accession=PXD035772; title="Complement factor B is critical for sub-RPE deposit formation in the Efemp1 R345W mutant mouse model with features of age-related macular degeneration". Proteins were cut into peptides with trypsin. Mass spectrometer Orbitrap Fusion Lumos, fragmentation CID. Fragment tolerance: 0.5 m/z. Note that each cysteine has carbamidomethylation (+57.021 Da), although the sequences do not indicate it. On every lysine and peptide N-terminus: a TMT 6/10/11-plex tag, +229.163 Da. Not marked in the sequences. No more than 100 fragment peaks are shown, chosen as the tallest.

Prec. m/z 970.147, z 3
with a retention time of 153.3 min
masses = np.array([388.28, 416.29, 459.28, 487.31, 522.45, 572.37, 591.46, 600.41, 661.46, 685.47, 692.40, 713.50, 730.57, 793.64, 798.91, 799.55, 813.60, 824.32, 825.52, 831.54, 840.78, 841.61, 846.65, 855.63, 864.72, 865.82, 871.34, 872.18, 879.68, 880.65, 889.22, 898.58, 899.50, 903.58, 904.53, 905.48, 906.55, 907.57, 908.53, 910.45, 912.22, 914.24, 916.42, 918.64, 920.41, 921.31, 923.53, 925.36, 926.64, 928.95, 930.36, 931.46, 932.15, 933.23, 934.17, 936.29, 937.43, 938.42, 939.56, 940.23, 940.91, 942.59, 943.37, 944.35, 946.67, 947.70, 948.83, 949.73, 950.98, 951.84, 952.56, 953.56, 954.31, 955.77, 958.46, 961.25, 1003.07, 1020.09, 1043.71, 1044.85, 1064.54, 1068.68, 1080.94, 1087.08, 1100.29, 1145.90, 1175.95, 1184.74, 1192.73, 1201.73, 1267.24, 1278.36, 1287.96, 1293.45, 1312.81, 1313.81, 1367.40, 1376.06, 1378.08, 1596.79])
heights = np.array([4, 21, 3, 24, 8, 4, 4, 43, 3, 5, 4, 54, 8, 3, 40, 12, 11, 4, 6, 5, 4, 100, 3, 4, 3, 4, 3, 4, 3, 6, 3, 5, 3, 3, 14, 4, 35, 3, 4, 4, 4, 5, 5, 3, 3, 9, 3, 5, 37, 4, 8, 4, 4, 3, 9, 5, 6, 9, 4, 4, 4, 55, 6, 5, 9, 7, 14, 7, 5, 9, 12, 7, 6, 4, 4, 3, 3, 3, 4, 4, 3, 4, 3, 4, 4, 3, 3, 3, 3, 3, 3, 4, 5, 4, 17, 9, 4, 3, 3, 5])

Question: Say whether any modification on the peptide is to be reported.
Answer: No, none to report.

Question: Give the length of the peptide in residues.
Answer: Peptide length = 19 residues.

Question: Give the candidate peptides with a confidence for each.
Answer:
* EKDPDMFCDPFTSSTTTNK (prob. 99%)

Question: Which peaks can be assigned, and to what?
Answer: 416.29 [b3++]; 522.45 [b5++]; 591.46 [y3]; 692.40 [y4]; 798.91 [b9++]; 813.60 [b3-H2O]; 831.54 [b3]; 921.31 [b11++]; 1043.71 [b5]; 1068.68 [y8]; 1312.81 [y10]; 1313.81 [y10 isotope]; 1596.79 [b9]

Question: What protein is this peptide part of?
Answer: Epidermal growth factor receptor substrate 15 (Eps15, P42567), residues 819 to 837.

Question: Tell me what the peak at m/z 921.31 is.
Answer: What appears at m/z 921.31 is b11++, namely the first 11 residues (EKDPDMFCDPF), charge 2+.

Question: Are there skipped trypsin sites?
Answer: Total missed: 1 (after K2).